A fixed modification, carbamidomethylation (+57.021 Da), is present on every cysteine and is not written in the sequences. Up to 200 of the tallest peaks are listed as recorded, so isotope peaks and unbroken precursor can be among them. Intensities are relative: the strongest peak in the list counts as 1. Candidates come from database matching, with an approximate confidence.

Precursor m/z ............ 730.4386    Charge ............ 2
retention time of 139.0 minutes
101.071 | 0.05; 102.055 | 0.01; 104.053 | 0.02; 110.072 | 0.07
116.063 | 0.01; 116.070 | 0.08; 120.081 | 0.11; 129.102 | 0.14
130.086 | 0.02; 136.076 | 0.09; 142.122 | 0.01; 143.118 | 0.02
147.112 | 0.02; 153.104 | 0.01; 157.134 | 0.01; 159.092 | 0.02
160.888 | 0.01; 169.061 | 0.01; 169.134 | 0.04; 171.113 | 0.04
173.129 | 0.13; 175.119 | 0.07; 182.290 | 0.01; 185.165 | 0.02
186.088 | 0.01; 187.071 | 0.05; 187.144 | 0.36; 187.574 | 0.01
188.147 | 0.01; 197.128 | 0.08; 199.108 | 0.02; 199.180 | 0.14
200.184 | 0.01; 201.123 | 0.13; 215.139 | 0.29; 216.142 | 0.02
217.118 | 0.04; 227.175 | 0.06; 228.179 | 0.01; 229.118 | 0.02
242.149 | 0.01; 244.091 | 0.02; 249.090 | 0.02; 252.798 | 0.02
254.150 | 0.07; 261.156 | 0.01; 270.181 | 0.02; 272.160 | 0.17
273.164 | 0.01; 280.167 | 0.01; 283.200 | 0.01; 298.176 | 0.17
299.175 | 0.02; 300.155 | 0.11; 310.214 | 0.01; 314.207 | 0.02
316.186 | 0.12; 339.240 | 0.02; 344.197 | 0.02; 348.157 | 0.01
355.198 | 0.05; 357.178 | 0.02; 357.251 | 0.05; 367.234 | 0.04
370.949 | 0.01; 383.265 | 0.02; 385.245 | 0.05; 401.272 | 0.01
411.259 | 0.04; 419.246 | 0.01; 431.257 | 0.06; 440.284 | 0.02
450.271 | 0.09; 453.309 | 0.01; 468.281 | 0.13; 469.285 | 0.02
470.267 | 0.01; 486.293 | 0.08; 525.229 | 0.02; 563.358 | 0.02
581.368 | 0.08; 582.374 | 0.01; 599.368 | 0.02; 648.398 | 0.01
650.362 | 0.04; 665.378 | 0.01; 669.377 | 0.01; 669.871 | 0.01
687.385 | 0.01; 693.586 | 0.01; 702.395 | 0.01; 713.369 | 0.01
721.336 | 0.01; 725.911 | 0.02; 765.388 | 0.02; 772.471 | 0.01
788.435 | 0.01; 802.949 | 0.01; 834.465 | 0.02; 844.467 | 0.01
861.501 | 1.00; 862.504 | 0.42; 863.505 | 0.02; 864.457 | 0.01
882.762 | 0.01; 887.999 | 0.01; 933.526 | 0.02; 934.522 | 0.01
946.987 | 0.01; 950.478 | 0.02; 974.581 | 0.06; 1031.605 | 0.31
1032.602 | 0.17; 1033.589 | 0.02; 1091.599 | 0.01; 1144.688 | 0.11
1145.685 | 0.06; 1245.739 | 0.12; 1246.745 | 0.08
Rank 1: TLTLGIPVFVMIR (confidence 99%)
Modifications: none; Molecular formula: C69H118N16O16S; Monoisotopic mass: 1458.8632 Da; Share of listed intensity explained: 67%; Cleavages seen: 8 of 12; Source protein: AP-3 complex subunit beta C-terminal domain-containing protein (NEMVEDRAFT_v1g132142, A7SUC1); Protein positions: 189-201
Ion assignments: 861.501 y7, 862.504 y7 isotope, 187.144 a2, 1031.605 y9, 215.139 b2, 298.176 b3-18, 272.160 internal-TLG, 1032.602 y9 isotope, 468.281 b5-18, 1245.739 y11, 316.186 b3, 120.081 imm. F, 1144.688 y10, 486.293 b5, 581.368 b6-18, 197.128 b2-18, 1246.745 y11 isotope, 175.119 y1, 254.150 internal-TLG-18, 1145.685 y10 isotope, 431.257 y7^2+, 974.581 y8, 385.245 internal-LTLG, 171.113 internal-LG, 411.259 b4-18, 367.234 internal-GIPV, 143.118 internal-LG-28, 599.368 b6, 344.197 internal-PVF, 469.285 b5-18 isotope, 104.053 imm. M, 863.505 y7 2nd isotope, 216.142 b2 isotope, 419.246 y3, 665.378 y5, 273.164 internal-TLG isotope, 687.385 internal-PVFVMI, 582.374 b6-18 isotope, 188.147 a2 isotope, 844.467 y7-17, 310.214 internal-IPV

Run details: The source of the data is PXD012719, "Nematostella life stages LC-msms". This one is from Nematostella vectensis. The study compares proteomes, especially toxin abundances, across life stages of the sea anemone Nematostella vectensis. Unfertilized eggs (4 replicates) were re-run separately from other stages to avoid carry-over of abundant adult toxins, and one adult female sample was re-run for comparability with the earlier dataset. The digestion used trypsin. Instrument used: Q Exactive. Fragmentation used: HCD.